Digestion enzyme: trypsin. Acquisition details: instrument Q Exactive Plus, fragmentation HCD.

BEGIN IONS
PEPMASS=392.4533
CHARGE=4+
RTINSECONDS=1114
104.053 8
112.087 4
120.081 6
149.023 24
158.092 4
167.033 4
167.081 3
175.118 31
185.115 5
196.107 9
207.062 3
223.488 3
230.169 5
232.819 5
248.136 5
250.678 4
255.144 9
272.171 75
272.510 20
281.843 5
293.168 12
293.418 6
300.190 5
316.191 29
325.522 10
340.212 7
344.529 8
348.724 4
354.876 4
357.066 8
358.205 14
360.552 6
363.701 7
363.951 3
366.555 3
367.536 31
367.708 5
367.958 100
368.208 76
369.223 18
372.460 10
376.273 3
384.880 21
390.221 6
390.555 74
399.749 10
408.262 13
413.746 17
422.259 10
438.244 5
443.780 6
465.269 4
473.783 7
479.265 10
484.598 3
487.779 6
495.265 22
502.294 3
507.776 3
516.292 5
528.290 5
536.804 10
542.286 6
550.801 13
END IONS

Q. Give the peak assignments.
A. 104.053: imm M | 112.087: imm R-17 | 120.081: imm F | 158.092: y1-17 | 175.118: y1 | 185.115: y3(2+) | 230.169: whole tag | 232.819: b4(3+) | 248.136: y5-98(2+) | 255.144: y2-17 | 272.171: y2 | 281.843: b5(3+) | 325.522: b6(3+) | 340.212: b4-17(2+) | 344.529: b7(3+) | 348.724: b4(2+) | 367.958: parent-98(4+) | 368.208: parent-98(4+) iso1 | 369.223: y3 | 413.746: b5-17(2+) | 422.259: b5(2+) | 438.244: y4-98 | 479.265: b6-17(2+) | 487.779: b6(2+) | 495.265: y5-98 | 507.776: b7-17(2+) | 516.292: b7(2+) | 550.801: b8-98(2+)

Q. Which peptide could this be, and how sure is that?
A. (+229.16)-RRPGFMGS(+79.97)PPR (prob. 99%)

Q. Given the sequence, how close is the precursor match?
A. By calculation the m/z is 392.4536, which means an error of -0.8 ppm.

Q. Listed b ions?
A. b4, b5, b6 and b7.

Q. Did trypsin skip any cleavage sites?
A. n = 1; after R1.